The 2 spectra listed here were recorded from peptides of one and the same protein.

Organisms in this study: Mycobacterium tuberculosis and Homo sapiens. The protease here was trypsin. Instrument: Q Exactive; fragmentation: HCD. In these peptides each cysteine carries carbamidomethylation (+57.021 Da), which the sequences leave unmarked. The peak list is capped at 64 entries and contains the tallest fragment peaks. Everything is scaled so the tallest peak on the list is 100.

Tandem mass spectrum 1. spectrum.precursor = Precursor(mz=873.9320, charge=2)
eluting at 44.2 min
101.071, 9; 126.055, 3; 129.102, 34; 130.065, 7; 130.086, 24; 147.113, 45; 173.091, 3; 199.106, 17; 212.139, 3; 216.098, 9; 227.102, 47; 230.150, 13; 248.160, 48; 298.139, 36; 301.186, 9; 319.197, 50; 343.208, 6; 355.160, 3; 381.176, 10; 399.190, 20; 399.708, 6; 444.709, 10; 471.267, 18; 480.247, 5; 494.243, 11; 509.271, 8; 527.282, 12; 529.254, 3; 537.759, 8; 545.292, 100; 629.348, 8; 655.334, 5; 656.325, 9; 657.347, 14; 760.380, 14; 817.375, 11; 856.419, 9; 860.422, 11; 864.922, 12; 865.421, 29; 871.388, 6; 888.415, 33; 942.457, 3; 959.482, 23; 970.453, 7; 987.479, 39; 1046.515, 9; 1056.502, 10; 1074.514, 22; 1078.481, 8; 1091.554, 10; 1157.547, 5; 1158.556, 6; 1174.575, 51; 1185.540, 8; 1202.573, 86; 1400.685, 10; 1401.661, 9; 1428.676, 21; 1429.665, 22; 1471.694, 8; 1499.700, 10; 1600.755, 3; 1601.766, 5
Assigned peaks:
545.292 y(5)
1202.573 b(10)
1174.575 a(10)
319.197 y(3)
248.160 y(2)
227.102 int PE
147.113 y(1)
987.479 b(8)
298.139 int PEA
129.102 y(1)-H2O
888.415 b(7)
865.421 prec-NH3 2+
130.086 y(1)-NH3
959.482 a(8)
1074.514 b(9)
1428.676 b(12)
471.267 b(4)
199.106 int PE-CO
657.347 b(5)
760.380 y(7)
230.150 y(2)-H2O
864.922 prec-H2O 2+
527.282 y(5)-H2O
817.375 b(6)
860.422 a(7)
494.243 b(8) 2+
444.709 b(7) 2+
1499.700 b(13)
1056.502 b(9)-H2O
101.071 imm. Q
216.098 int SQ
301.186 y(3)-H2O
1046.515 a(9)
656.325 y(6)-NH3
1185.540 b(10)-NH3
537.759 b(9) 2+
629.348 a(5)
970.453 b(8)-NH3
871.388 b(7)-NH3
343.208 b(3)
1601.766 b(14) 13C
655.334 y(6)-H2O
1600.755 b(14)
355.160 int QPE
173.091 int AT
ID: RSVQWCAVSQPEATK
ID confidence: secure

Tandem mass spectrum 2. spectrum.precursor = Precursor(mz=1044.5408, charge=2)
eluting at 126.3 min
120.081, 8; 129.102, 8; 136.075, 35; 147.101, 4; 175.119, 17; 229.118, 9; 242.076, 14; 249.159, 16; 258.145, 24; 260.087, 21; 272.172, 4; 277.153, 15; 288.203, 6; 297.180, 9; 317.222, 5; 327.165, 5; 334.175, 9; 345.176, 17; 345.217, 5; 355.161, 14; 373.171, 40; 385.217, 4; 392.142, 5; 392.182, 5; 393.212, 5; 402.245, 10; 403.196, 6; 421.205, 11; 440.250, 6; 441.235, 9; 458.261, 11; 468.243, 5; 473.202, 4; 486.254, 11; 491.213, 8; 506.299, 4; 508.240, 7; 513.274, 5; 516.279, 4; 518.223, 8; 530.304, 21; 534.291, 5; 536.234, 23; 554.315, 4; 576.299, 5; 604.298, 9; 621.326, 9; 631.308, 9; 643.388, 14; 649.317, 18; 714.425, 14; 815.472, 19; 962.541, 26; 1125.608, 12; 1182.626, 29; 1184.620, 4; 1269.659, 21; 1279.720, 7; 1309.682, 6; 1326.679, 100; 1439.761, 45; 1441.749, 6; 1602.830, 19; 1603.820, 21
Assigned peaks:
1326.679 y(12)
1439.761 y(13)
373.171 b(4)
136.075 imm. Y
1182.626 y(10)
962.541 y(8)
258.145 int SGL
260.087 int DSG
530.304 y(4)
1269.659 y(11)
1603.820 y(14) 13C
815.472 y(7)
1602.830 y(14)
649.317 b(6)
345.176 a(4)
175.119 y(1)
249.159 int LY-CO
277.153 int LY
643.388 y(5)
242.076 int DSG-H2O
714.425 y(6)
355.161 b(4)-H2O
1125.608 y(9)
458.261 a(5)
486.254 b(5)
421.205 int SGLY
402.245 y(3)
631.308 b(6)-H2O
229.118 b(2)
621.326 a(6)
334.175 int GLY
120.081 imm. F
288.203 y(2)
468.243 b(5)-H2O
513.274 y(4)-NH3
385.217 y(3)-NH3
ID: IDSGLYLGSGYFTAIQNLR
ID confidence: secure

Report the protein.
Lactotransferrin (LTF, P02788, Homo sapiens).

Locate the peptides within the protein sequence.
RSVQWCAVSQPEATK (23-37), IDSGLYLGSGYFTAIQNLR (333-351).

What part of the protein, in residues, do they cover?
They cover 34 of 710 residues (5%).